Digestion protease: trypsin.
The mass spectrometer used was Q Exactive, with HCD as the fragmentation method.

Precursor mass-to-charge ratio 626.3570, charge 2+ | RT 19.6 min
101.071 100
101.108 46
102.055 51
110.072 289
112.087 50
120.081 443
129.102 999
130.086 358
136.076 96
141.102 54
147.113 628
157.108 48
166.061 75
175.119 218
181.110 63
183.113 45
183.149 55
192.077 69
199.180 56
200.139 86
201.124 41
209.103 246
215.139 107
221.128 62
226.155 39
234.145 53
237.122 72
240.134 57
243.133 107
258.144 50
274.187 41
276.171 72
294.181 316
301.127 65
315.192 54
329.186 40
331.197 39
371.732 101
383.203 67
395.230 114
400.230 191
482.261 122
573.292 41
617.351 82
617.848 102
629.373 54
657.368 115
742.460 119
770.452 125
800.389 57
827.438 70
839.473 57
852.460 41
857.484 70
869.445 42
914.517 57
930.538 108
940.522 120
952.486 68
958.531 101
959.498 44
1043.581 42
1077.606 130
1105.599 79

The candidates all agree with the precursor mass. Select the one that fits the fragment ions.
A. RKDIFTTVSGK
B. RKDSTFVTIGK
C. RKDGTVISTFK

(C)

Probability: 0.99
Peak annotations: 101.108 -> Imm-K, 112.087 -> Imm-R-NH3, 120.081 -> Imm-F, 129.102 -> y1-H2O, 130.086 -> y1-NH3, 147.113 -> y1, 183.113 -> int TV-H2O, 201.124 -> int TV, 240.134 -> int GTV-H2O, 258.144 -> int GTV, 276.171 -> y2-H2O, 294.181 -> y2, 329.186 -> b6 2+, 383.203 -> b3-NH3, 395.230 -> y3, 400.230 -> b3, 482.261 -> y4, 617.351 -> p-H2O 2+, 617.848 -> p-NH3 2+, 629.373 -> a6, 657.368 -> b6, 742.460 -> a7, 770.452 -> b7, 839.473 -> b8-H2O, 857.484 -> b8, 930.538 -> a9, 940.522 -> b9-H2O, 958.531 -> b9, 1077.606 -> a10, 1105.599 -> b10